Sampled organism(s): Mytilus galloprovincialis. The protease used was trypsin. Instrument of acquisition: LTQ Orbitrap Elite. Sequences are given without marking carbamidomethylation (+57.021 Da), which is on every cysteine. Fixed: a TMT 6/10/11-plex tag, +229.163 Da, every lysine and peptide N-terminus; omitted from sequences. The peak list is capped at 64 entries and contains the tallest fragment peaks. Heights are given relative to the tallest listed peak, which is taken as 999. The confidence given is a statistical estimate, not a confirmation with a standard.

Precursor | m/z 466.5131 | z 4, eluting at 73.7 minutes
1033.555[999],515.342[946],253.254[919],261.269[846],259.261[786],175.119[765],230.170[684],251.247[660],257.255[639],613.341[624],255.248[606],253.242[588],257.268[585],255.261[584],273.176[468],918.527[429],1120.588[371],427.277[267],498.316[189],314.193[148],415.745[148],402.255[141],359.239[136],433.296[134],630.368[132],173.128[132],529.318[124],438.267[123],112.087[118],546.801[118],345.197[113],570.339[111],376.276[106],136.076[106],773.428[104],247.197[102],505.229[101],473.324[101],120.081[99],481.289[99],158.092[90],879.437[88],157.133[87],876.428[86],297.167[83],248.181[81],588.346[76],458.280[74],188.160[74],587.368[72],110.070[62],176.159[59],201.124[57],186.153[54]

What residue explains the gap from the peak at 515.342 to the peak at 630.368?
The spacing of 115.026 matches aspartate (D), whose residue mass is 115.027.

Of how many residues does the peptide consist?
12 residues.

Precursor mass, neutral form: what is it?
1862.023 Da, found by subtracting 1.00728 from the m/z and multiplying the difference by 4.

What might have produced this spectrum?
KTDDDSIDALRR, secure

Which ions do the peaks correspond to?
175.119	y1
515.342	y4
630.368	y5
415.745	y7++
402.255	b3++
918.527	b4
1033.555	b5
1120.588	b6
158.092	y1-NH3
314.193	y2-NH3
427.277	y3-NH3
498.316	y4-NH3
613.341	y5-NH3
112.087	immonium R-NH3
230.170	cleaved tag

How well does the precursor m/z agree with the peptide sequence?
The calculated m/z is 466.5139, so the error is -1.6 ppm.

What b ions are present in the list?
b3, b4, b5 and b6.

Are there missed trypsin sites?
The sequence shows 2: after K1 and R11.